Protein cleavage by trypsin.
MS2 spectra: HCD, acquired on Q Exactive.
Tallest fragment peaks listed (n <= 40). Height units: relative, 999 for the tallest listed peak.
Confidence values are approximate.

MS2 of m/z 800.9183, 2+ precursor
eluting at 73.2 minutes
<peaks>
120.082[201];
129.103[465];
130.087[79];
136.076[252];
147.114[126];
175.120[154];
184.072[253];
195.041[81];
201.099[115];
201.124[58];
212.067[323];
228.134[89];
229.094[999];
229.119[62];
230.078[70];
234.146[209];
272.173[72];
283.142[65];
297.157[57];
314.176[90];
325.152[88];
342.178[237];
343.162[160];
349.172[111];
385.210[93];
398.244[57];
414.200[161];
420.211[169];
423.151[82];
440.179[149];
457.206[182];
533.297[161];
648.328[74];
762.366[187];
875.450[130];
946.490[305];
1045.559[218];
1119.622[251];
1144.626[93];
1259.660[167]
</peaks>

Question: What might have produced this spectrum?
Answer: NNIDVVAINDLADSK
Est. probability: 99%

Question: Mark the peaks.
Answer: 147.11 is y1, 234.15 is y2, 349.17 is y3, 420.21 is y4, 533.30 is y5, 648.33 is y6, 762.37 is y7, 875.45 is y8, 946.49 is y9, 1045.56 is y10, 1144.63 is y11, 1259.66 is y12, 229.09 is b2, 342.18 is b3, 457.21 is b4, 129.10 is y1-H2O, 130.09 is y1-NH3, 212.07 is b2-NH3, 325.15 is b3-NH3, 440.18 is b4-NH3, 201.10 is a2, 201.12 is int(ID-CO), 228.13 is int(NI), 229.12 is int(ID), 230.08 is int(ND), 343.16 is int(NID), 385.21 is int(DVVA), 398.24 is int(VAIN), 414.20 is int(AIND)

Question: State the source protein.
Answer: Glyceraldehyde-3-phosphate dehydrogenase (Gap, Q1PZ82, Kuenenia stuttgartiensis), residues 25 to 39 (other genes whose proteins hold it: 1).